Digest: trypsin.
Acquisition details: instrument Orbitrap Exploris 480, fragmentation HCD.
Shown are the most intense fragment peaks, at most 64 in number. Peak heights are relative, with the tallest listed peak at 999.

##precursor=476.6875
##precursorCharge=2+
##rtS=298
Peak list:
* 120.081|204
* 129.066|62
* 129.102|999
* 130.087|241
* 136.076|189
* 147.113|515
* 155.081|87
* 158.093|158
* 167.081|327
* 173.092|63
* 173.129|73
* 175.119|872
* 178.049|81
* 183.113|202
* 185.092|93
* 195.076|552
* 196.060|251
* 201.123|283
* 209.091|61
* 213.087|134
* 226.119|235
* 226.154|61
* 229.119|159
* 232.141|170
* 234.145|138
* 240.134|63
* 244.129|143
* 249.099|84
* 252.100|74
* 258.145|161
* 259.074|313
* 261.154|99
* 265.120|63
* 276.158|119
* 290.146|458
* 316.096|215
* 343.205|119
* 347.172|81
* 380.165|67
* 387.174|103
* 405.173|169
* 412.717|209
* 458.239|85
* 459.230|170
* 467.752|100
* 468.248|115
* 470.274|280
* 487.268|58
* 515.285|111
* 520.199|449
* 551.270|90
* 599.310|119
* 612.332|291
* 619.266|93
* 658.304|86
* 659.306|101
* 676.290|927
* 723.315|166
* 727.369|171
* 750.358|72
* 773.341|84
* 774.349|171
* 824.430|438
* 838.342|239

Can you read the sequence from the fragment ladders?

The precursor appears at m/z 476.6875 with charge 2+; its neutral mass is 951.360 Da.

y series | from C-terminus | start H2O + H+ (19.018):
y1 175.119: +156.101 = R
y2 290.146: +115.027 = D
y3 405.173: +115.027 = D
y4 520.199: +115.026 = D
y5 619.266: +99.067 = V
y6 676.290: +57.024 = G
Between the last y ion and the whole peptide (MH+): 276.08 = a gap that may be E + M(+15.99) (this step gives no order)

The steps fix <gap 276.08>GVDDDR, where a mass stands for residues that they leave open.

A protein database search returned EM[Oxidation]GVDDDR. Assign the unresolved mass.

276.08 = EM[Oxidation] (calculated 276.078)
Whole peptide: calculated 951.360 Da, measured 951.360.

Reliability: confident
Interpreted peaks: [(676.290, "y6"), (175.119, "y1"), (290.146, "y2"), (520.199, "y4"), (259.074, "b2-H2O"), (316.096, "b3-H2O"), (405.173, "y3"), (158.093, "y1-NH3"), (213.087, "b2-CH4SO"), (619.266, "y5")]